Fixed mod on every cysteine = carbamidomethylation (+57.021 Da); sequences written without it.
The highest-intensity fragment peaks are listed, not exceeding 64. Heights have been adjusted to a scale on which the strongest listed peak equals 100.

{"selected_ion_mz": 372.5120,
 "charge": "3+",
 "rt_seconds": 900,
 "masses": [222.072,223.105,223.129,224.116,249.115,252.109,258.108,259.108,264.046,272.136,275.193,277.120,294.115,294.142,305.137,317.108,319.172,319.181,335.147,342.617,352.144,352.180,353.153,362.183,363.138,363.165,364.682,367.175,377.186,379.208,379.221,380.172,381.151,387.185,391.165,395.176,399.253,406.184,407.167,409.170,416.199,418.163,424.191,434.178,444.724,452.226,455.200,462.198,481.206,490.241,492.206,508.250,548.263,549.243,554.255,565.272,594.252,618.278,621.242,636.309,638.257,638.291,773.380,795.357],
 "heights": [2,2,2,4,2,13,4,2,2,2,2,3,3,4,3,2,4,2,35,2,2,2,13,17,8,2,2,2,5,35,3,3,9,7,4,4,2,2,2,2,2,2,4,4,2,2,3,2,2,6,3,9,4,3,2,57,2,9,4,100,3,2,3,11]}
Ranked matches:
1. VEGGHAGEFGR [confident]
Modified residues: none | Chemical formula: C47H70N16O16 | Monoisotopic mass: 1114.5156 Da | Precursor mass error: -1.3 ppm | Intensity explained: 57% | Backbone bonds with an ion: 5 of 10 | Source protein: GMP synthase [glutamine-hydrolyzing] (guaA, B8GVI7) | Protein positions: 100-110 | Protein's organism: Caulobacter vibrioides
Fragment annotation:
ion	m/z
y3	379.21
y4	508.25
y5	565.27
y6	636.31
y7(2+)	387.19
y3-NH3	362.18
y4-H2O	490.24
b10-H2O(2+)	462.20
int(GGH)	252.11
int(AGE)	258.11
int(EF-H2O)	259.11
int(EF)	277.12
int(EGGH)	381.15

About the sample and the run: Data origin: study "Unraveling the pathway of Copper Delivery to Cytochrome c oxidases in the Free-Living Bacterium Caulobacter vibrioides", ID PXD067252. The specimen is from Caulobacter vibrioides NA1000. The sample: strain: NA1000; material: whole cells. The proteins had been digested by trypsin. Spectrometer: timsTOF Pro.